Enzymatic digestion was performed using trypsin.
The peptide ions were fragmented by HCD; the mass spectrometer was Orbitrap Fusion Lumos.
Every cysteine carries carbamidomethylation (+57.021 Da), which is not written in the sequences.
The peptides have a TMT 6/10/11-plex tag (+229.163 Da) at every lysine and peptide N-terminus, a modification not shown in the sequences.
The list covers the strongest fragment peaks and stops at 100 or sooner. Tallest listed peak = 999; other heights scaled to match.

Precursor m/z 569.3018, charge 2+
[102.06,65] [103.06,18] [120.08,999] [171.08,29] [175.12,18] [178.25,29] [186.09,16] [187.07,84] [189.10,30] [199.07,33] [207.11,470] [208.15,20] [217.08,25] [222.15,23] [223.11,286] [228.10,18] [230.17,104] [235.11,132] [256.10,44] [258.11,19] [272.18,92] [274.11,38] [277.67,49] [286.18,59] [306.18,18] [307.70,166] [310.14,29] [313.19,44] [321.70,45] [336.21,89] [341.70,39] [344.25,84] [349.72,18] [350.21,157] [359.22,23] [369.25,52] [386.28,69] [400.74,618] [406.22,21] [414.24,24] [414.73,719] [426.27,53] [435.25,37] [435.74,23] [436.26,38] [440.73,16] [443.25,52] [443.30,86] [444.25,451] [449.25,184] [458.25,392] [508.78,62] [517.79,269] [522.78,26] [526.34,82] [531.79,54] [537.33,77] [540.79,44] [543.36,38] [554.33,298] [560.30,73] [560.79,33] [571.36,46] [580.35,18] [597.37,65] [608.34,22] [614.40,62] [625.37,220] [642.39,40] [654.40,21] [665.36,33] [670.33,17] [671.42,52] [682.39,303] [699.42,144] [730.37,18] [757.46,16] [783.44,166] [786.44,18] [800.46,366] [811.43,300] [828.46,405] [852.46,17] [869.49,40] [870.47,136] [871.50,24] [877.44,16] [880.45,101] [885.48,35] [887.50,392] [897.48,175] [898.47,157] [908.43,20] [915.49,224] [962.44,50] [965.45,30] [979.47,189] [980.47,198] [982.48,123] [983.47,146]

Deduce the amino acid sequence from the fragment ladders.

The uncharged mass of the precursor at m/z 569.3018 (2+) is 1136.589 Da.

Reading from the N-terminal end, the b series starts at a proton (1.007):
b1 386.28: +385.27 = R with the terminal +229.16
b2 443.30: +57.02 = G
b3 571.36: +128.06 = Q
b4 642.39: +71.03 = A
b5 699.42: +57.03 = G
b6 828.46: +129.04 = E
b7 915.49: +87.03 = S
Last b ion to whole peptide (MH+, less water): 204.10 = possibly F + G

Reading, N- to C-terminus: RGQAGES[204.10] (unresolved stretches are given as masses).

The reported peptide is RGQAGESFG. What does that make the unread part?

- FG: calculated 204.090, observed 204.10
Calculated mass 1136.578 Da; observed 1136.589 Da.

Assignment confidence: 99%
Annotation:
120.08  immonium F
414.73  b6^2+
207.11  int(SF-CO)
828.46  b6
458.25  b7^2+
887.50  a7
800.46  a6
682.39  b5-NH3
811.43  b6-NH3
554.33  b3-NH3
223.11  y2
915.49  b7
625.37  b4-NH3
449.25  b7-H2O^2+
897.48  b7-H2O
350.21  b5^2+
898.47  b7-NH3
699.42  b5
235.11  int(SF)
230.17  whole tag
443.30  b2
187.07  int(GE)
560.30  parent-H2O^2+
386.28  b1
102.06  immonium E
614.40  a4
531.79  b8^2+
426.27  b2-NH3
671.42  a5
571.36  b3
321.70  b4^2+
256.10  int(GES-H2O)
313.19  b4-NH3^2+
642.39  b4
341.70  b5-NH3^2+
274.11  int(GES)
543.36  a3
560.79  parent-NH3^2+
199.07  int(ES-H2O)
310.14  y3
522.78  b8-H2O^2+
217.08  int(ES)
406.22  b6-NH3^2+
258.11  int(AGE)
186.09  int(GQ)